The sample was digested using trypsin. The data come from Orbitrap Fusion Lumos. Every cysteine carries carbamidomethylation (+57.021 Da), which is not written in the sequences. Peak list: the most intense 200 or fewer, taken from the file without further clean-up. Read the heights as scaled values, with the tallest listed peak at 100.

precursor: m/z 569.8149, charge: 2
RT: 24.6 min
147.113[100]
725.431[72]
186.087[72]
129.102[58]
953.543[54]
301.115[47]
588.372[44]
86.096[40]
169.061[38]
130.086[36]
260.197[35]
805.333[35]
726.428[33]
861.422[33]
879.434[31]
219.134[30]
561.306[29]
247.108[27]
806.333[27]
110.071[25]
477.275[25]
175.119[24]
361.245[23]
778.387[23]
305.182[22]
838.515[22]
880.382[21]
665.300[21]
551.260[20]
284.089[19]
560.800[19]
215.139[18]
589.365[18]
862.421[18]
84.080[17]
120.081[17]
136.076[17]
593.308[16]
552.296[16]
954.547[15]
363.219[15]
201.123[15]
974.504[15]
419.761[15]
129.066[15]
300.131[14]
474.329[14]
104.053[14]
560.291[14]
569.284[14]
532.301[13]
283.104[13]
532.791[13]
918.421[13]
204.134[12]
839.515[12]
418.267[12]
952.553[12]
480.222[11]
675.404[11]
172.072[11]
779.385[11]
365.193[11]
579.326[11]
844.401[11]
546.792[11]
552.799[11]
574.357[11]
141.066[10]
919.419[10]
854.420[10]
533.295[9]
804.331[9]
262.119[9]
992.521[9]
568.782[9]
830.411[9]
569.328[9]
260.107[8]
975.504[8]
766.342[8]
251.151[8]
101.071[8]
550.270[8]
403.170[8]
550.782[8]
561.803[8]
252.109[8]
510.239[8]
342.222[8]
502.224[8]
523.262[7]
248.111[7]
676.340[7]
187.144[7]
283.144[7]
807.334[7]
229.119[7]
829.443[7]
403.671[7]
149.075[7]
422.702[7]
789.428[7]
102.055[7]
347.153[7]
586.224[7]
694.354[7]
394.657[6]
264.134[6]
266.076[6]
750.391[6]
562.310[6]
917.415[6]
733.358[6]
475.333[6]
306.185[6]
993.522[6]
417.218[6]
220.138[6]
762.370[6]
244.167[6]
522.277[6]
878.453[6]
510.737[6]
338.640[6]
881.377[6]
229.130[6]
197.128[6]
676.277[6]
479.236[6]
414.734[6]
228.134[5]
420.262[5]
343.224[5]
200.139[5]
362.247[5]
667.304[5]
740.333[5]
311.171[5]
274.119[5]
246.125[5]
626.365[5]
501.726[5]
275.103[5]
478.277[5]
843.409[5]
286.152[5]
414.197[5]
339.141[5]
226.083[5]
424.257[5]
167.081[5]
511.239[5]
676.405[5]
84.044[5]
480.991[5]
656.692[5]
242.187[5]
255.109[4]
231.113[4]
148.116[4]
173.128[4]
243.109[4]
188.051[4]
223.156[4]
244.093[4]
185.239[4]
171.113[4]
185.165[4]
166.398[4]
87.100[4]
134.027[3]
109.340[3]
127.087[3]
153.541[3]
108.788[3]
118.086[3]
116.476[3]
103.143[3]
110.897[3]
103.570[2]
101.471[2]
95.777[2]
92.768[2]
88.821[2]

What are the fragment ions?
imm. Q-NH3 at 84.044; imm. K-NH3 at 84.080; imm. L/I at 86.096; imm. L/I isotope at 87.100; imm. Q at 101.071; imm. H at 110.071; y1-H2O at 129.102; y1-NH3 at 130.086; y1 at 147.113; y1 isotope at 148.116; b2-NH3 at 169.061; b2 at 186.087; int(IT-CO) at 187.144; int(IT-H2O) at 197.128; int(NI-CO) at 200.139; int(N(deam)L-CO) at 201.123; int(IT) at 215.139; int(LH-CO) at 223.156; int(NI) at 228.134; int(N(deam)L) at 229.119; y2-H2O at 242.187; int(QN(deam)) at 244.093; int(LH) at 251.151; int(HN) at 252.109; y2 at 260.197; b3-H2O at 283.104; b3-NH3 at 284.089; b3 at 301.115; y3 at 361.245; y3 isotope at 362.247; y6^2 at 363.219; int(LHN) at 365.193; b4 at 414.197; y7^2 at 419.761; y7^2 isotope at 420.262; y4 at 474.329; y4 isotope at 475.333; y8^2 at 477.275; int(LHNI) at 478.277; int(N(deam)LHN) at 480.222; a5 at 523.262; y9-H2O^2 at 532.301; y9-NH3^2 at 532.791; y9-NH3^2 isotope at 533.295; b5 at 551.260; precursor-NH3^2 at 561.306; precursor-NH3^2 isotope at 561.803; precursor-NH3^2 2nd isotope at 562.310; y5 at 588.372; b6 at 665.300; y6 at 725.431; y6 isotope at 726.428; a7 at 750.391; b7 at 778.387; b7 isotope at 779.385; y7 at 838.515; y7 isotope at 839.515; b8-H2O at 861.422; b8-H2O isotope at 862.421; b8 at 879.434; y8 at 953.543; y8 isotope at 954.547; b9-H2O at 974.504; b9-H2O isotope at 975.504; b9 at 992.521; b9 isotope at 993.522

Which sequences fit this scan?
GQN(deam)LHNITIK
Conf.: high, 99%
Other possibilities: n/a